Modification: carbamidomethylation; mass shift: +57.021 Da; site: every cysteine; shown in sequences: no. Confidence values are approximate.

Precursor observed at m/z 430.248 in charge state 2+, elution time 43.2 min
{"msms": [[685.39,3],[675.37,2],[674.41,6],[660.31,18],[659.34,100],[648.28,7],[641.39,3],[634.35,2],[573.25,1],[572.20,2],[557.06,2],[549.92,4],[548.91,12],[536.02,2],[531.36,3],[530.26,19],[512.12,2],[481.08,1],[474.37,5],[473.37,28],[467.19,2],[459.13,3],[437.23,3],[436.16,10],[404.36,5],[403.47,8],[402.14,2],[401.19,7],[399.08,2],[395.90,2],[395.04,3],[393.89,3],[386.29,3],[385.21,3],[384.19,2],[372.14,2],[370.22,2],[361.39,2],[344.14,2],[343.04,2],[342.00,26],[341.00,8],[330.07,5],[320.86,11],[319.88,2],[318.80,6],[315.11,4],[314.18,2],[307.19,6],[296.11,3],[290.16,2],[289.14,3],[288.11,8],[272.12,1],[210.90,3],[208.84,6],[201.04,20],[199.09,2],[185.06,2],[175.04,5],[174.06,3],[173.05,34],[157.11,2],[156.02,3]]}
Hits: {"SIEEIIR": "more likely than not", "LSEEILR": "less likely"}
The fragments do not clearly separate these candidates.
Neutral mass: 858.481 Da
Labelled peaks (first sequence):
a2 173.05
y1 175.04
b2 201.04
y2 288.11
b3 330.07
y3-NH3 384.19
y3 401.19
y3 isotope 402.14
b4 459.13
y4 530.26
y4 isotope 531.36
b5 572.20
y5 659.34
y5 isotope 660.31
b6 685.39

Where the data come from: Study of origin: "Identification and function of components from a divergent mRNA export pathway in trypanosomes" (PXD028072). Derived from Trypanosoma cruzi Dm28c. Conditions of this sample: strain: Dm28c; genotype: wild type. Digestion: trypsin. Instrument: LTQ Orbitrap XL ETD. Low-resolution MS/MS; allow 0.5 m/z on fragment masses.